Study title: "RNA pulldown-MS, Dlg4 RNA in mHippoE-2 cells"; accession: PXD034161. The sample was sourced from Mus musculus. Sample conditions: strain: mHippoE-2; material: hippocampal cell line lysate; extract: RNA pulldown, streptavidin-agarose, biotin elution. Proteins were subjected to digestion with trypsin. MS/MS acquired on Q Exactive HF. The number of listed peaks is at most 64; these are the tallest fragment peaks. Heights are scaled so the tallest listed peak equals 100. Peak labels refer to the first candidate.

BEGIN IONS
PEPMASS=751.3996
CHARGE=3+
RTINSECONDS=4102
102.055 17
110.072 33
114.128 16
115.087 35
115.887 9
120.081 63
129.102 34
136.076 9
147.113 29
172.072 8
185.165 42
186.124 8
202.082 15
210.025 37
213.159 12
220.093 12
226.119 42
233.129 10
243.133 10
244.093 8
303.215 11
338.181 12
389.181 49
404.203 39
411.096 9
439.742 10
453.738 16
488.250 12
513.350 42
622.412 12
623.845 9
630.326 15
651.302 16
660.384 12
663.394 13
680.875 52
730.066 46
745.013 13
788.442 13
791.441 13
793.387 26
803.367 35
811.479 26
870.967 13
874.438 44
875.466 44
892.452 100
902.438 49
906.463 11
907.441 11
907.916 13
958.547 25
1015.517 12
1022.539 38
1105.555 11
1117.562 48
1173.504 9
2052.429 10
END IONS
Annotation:
* 110.072 = Imm-H
* 120.081 = Imm-F
* 129.102 = y1-H2O+
* 147.113 = y1+
* 185.165 = internal LV-CO
* 213.159 = internal LV
* 226.119 = internal PQ
* 303.215 = y2+
* 513.350 = y4+
* 623.845 = y10-NH3++
* 660.384 = y5+
* 680.875 = y11++
* 730.066 = parent-CH4SO+++
* 788.442 = y6+
* 793.387 = b8+
* 811.479 = y7-CH4SO+
* 870.967 = y15++
* 874.438 = b9-H2O+
* 875.466 = y7+
* 892.452 = b9+
* 958.547 = y8-CH4SO+
* 1022.539 = y8+
* 1117.562 = b11+
Leading candidate: [-17.0265]-QTLVSHGSVPQLFSQM[+15.9949]PIRK
Reliability: almost certain, 99%
Formula: C100H162N28O29S
Precursor error: -0.6 ppm
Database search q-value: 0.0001
From protein: DNA polymerase eta (Polh, Q9JJN0)
Organism: Mus musculus
Measured neutral mass: 2251.177 Da